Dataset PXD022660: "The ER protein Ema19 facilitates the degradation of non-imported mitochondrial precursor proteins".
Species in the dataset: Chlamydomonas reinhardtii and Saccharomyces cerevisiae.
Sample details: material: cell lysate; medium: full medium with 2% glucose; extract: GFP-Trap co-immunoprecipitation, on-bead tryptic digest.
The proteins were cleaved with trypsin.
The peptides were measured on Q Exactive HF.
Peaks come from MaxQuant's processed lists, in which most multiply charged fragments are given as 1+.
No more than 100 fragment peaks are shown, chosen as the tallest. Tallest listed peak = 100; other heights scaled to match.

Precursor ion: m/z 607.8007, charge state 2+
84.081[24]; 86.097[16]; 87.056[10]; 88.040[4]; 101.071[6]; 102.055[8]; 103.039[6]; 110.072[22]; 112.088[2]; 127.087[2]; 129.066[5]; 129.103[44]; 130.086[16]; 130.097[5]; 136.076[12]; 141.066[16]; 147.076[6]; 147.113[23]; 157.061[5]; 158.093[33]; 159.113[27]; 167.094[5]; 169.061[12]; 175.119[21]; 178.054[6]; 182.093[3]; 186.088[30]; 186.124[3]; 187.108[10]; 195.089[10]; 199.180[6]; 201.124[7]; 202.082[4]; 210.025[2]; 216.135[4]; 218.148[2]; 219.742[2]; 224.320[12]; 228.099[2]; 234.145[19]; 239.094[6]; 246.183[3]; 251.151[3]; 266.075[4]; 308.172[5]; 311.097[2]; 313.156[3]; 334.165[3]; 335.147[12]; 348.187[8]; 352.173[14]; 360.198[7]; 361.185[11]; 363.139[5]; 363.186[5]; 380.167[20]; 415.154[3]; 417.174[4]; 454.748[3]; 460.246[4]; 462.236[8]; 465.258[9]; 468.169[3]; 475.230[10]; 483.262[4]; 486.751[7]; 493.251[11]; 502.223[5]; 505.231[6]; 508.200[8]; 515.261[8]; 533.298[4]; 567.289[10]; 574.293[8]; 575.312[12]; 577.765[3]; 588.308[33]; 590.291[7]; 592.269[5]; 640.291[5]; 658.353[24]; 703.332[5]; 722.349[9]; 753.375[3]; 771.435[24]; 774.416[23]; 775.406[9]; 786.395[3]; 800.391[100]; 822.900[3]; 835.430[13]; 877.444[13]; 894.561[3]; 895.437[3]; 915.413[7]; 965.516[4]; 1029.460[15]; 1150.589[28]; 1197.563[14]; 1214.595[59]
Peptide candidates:
* ANGHLM[Oxidation]LNNSK (0.99)
Formula: C49H83N17O17S
Theoretical neutral mass: 1213.5874 Da
Error: -0.4 ppm
Cleavages seen: 9 of 10
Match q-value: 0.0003
From protein: Leucine--tRNA ligase, cytoplasmic (CDC60, P26637)
Location: 719-729
Species: Saccharomyces cerevisiae
Observed mass: 1213.587 Da
Assigned peaks: {"84.081": "Imm-K-NH3", "86.097": "Imm-L/I", "87.056": "Imm-N", "110.072": "Imm-H", "129.103": "y1-H2O+", "130.086": "y1-NH3+", "147.113": "y1+", "158.093": "a2+", "169.061": "b2-NH3+", "186.088": "b2+", "216.135": "y2-H2O+", "234.145": "y2+", "308.172": "int. GHL", "348.187": "y3+", "352.173": "a4+", "363.139": "b4-NH3+", "380.167": "b4+", "454.748": "y8-CH4SO++", "465.258": "a5+", "483.262": "y9-CH4SO++", "486.751": "y8++", "493.251": "b5+", "515.261": "y9++", "575.312": "y5+", "640.291": "b6+", "658.353": "y6-CH4SO+", "722.349": "y6+", "753.375": "b7+", "771.435": "y7-CH4SO+", "835.430": "y7+", "965.516": "y9-CH4SO+", "1214.595": "parent+"}